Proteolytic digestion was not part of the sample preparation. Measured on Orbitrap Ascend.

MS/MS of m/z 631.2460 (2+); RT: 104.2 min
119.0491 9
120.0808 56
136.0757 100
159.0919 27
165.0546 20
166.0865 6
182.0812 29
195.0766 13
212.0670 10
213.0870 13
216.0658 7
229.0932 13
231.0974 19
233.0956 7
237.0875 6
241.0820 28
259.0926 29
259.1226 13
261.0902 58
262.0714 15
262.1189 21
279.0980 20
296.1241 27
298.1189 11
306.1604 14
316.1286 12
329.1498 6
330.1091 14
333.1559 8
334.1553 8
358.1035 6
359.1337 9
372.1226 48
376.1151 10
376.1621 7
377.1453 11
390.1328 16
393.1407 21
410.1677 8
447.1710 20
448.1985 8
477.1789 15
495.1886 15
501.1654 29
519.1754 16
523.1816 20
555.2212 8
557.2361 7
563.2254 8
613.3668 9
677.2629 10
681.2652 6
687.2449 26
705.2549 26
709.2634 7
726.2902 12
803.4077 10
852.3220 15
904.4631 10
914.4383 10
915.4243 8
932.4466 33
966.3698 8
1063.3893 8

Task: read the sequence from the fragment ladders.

A precursor at m/z 631.2460 with charge 2+ means a neutral mass of 1260.477 Da.

With water plus a proton (19.018) as the starting point, the y ladder from the C-terminus reads:
y1 182.0812: +163.0634 = Y
y2 296.1241: +114.0429 = N
y3 410.1677: +114.0436 = N
y4 557.2361: +147.0684 = F
Difference between MH+ and the last y ion: 704.25 = a gap that this step does not resolve

Beginning at a proton (1.007), read the b ions from the N-terminus:
b2 259.0926: +258.0853 = possibly E + E
b3 390.1328: +131.0402 = M
b4 519.1754: +129.0426 = E
b5 705.2549: +186.0795 = W
b6 852.3220: +147.0671 = F
b7 966.3698: +114.0478 = N
MH+ - H2O - last b ion: 277.10 = perhaps N + Y (order unknown)

Partial sequence: {258.0853}MEWFNNY.

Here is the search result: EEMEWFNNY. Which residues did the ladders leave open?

The gap of 258.0853 is EE, calculated 258.085.
The peptide's calculated mass is 1260.476 Da.

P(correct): 0.99
Fragment ions: 120.0808: imm. F | 136.0757: imm. Y | 159.0919: imm. W | 182.0812: y1 | 229.0932: int NN | 231.0974: a2 | 233.0956: int EM-CO | 241.0820: b2-H2O | 259.0926: b2 | 261.0902: int EM | 262.1189: int FN | 279.0980: y2-NH3 | 296.1241: y2 | 298.1189: int EW-H2O | 306.1604: int WF-CO | 316.1286: int EW | 334.1553: int WF | 372.1226: b3-H2O | 376.1621: int FNN | 390.1328: b3 | 393.1407: y3-NH3 | 410.1677: y3 | 447.1710: int MEW | 448.1985: int WFN | 501.1654: b4-H2O | 519.1754: b4 | 557.2361: y4 | 677.2629: a5 | 687.2449: b5-H2O | 705.2549: b5 | 726.2902: y5-NH3 | 852.3220: b6 | 966.3698: b7 | 1063.3893: b8-NH3